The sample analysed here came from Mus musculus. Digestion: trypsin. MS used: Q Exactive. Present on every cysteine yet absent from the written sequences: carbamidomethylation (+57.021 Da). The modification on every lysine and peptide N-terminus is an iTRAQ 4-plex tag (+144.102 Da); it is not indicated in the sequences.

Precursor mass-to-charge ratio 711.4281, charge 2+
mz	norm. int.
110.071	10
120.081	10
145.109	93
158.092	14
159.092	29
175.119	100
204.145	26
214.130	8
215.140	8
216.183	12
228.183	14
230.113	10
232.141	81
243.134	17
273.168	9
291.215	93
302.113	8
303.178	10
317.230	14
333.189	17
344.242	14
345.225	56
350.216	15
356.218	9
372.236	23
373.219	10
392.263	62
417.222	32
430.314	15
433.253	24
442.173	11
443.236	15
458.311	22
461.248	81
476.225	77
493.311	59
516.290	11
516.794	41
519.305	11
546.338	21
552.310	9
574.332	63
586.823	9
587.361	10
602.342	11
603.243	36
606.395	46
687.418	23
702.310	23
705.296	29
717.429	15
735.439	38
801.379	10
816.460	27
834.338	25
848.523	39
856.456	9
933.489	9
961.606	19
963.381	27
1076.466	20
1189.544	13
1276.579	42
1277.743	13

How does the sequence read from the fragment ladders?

A precursor at m/z 711.4281 with charge 2+ means a neutral mass of 1420.842 Da.

y ions in order from the C-terminus, measured from water plus a proton (19.018):
y1 291.215: +272.197 = K(+144.10)
y2 392.263: +101.048 = T
y3 493.311: +101.048 = T
y4 606.395: +113.084 = L/I
y5 735.439: +129.044 = E
y6 848.523: +113.084 = L/I
y7 961.606: +113.083 = L/I
Step from the final y ion to the whole peptide (MH+): 460.24 = possibly C(+57.02) + R, after taking off the terminal +144.10

Series: b; read from: N-terminus; start: a proton (1.007):
b1 232.141: +231.134 = S with the terminal +144.10
b2 333.189: +101.048 = T
b3 461.248: +128.059 = Q
b4 574.332: +113.084 = L/I
b5 687.418: +113.086 = L/I
b6 816.460: +129.042 = E

The match is the peptide STQLLELTTK. Its calculated mass is 1420.838 Da. The mass differences alone cannot distinguish L from I.

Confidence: 0.99
Labelled peaks: tag ion at 145.11 | a_1 at 204.15 | int. LT at 215.14 | int. TQ at 230.11 | b_1 at 232.14 | int. LE at 243.13 | y_1 at 291.22 | b_2 at 333.19 | int. LLE at 356.22 | y_2 at 392.26 | a_3 at 433.25 | b_3-H2O at 443.24 | b_3 at 461.25 | y_3 at 493.31 | a_4 at 546.34 | b_4 at 574.33 | y_4 at 606.40 | b_5 at 687.42 | y_5-H2O at 717.43 | y_5 at 735.44 | b_6 at 816.46 | y_6 at 848.52 | y_7 at 961.61